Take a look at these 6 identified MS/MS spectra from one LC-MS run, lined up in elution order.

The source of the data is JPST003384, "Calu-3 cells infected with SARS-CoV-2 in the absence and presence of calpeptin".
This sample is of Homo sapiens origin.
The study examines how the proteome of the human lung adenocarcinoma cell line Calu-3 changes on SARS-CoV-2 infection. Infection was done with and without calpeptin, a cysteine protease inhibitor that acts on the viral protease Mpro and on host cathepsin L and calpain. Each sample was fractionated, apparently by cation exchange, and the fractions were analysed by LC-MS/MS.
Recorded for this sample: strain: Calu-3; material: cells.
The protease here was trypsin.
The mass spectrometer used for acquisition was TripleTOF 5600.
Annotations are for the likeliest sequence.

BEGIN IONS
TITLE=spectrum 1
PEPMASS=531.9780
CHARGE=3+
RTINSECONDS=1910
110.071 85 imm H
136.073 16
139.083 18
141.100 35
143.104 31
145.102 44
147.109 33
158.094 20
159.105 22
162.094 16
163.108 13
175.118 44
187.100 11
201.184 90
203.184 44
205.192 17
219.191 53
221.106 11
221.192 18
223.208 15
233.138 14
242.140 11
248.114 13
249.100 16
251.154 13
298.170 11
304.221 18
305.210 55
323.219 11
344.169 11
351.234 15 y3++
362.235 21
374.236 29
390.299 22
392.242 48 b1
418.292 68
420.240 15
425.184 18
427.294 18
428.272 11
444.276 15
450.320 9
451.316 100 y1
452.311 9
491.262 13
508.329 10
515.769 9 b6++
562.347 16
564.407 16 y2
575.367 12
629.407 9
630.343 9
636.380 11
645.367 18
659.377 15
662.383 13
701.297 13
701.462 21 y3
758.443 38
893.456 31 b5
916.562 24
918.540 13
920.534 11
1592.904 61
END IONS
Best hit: [iTRAQ8plex]-SPFEQHIK[iTRAQ8plex] (0.85)
Precursor mass error: -0.9 ppm | Bond coverage: 4 of 7 | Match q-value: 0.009 | Protein: Protein FAM3C (FAM3C, Q92520) | Neutral mass: 1592.912 Da

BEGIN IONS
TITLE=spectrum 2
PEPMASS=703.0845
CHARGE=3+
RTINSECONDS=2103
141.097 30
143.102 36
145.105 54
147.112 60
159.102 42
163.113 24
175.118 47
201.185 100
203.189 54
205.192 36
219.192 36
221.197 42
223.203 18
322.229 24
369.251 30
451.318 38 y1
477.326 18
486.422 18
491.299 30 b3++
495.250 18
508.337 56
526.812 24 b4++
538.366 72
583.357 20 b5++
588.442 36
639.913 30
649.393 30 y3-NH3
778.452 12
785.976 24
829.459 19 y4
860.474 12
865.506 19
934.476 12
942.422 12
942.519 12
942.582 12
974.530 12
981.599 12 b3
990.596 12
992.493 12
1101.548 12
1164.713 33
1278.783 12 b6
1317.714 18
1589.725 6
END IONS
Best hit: [iTRAQ8plex]-K[iTRAQ8plex]EDALLYQSK[iTRAQ8plex] (0.90)
Precursor mass error: -6.5 ppm | Bond coverage: 5 of 9 | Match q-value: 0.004 | Protein: Emerin (EMD, P50402) | Neutral mass: 2106.232 Da

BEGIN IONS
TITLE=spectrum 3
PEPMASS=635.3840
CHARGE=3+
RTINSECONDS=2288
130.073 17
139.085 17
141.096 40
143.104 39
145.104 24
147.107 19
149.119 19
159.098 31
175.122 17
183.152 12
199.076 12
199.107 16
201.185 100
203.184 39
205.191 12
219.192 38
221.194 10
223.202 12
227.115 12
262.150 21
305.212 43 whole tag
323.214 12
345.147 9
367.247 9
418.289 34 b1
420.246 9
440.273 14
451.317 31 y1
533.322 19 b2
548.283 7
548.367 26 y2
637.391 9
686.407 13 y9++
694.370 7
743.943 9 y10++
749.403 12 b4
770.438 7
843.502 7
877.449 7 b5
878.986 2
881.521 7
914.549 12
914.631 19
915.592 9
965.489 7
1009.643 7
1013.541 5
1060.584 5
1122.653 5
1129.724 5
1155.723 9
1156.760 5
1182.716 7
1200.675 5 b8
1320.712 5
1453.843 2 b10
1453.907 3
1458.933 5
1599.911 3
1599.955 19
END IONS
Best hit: [iTRAQ8plex]-LDSEQLPLRPK[iTRAQ8plex] (0.99)
Precursor mass error: -2.6 ppm | Bond coverage: 7 of 10 | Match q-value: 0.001 | Protein: CD2-associated protein (CD2AP, Q9Y5K6) | Neutral mass: 1903.130 Da

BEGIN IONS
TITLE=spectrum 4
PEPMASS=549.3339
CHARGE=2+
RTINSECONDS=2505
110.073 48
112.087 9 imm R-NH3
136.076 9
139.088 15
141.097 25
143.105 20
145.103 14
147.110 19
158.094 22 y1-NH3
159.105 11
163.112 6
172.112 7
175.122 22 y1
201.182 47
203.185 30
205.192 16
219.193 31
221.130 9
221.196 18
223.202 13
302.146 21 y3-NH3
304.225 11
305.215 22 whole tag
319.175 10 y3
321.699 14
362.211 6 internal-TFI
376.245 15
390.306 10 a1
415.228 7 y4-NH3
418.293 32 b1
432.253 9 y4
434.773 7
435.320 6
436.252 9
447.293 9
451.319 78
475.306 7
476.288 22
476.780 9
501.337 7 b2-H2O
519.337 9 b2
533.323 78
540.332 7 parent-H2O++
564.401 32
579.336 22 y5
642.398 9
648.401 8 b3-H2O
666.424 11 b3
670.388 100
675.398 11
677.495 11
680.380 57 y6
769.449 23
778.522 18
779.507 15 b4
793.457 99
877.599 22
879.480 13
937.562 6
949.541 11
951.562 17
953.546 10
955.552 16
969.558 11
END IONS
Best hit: [iTRAQ8plex]-LTFISGR (0.90)
Precursor mass error: -1.4 ppm | Bond coverage: 5 of 6 | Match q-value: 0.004 | Protein: Signal peptidase complex subunit 2 (SPCS2, Q15005) | Neutral mass: 1096.653 Da

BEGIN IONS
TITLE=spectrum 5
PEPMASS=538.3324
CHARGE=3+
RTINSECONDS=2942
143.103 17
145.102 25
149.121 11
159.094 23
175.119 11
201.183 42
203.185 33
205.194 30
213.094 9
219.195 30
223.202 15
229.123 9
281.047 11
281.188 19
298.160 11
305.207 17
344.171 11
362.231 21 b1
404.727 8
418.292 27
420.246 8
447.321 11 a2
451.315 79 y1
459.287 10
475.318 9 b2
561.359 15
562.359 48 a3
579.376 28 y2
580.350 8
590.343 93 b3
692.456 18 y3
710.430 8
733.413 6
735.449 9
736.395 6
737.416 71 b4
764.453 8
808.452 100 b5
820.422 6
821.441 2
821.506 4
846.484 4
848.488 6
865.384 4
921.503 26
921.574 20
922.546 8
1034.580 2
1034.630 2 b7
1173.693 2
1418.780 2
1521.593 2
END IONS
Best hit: [iTRAQ8plex]-GLDFALLQK[iTRAQ8plex] (0.99)
Precursor mass error: -3.5 ppm | Bond coverage: 8 of 8 | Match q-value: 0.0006 | Protein: Protein Red (IK, Q13123) | Neutral mass: 1611.975 Da

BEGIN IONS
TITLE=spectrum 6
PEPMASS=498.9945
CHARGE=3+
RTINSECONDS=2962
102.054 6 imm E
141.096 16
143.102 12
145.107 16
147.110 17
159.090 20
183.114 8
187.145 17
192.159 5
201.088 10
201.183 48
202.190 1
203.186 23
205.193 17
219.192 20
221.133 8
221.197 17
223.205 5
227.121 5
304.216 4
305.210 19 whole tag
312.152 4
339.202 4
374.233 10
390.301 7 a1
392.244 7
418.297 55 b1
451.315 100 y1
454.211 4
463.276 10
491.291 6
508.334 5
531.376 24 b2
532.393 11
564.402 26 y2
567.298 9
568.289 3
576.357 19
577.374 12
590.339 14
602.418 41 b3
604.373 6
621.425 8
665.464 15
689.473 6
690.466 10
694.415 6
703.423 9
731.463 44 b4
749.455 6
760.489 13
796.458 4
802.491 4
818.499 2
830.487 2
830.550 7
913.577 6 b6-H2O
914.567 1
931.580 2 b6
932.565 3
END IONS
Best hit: [iTRAQ8plex]-LLAEVTLK[iTRAQ8plex] (0.98)
Precursor mass error: -1.7 ppm | Bond coverage: 6 of 7 | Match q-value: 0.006 | Protein: Phenylalanine--tRNA ligase alpha subunit (FARSA, Q9Y285) | Neutral mass: 1493.962 Da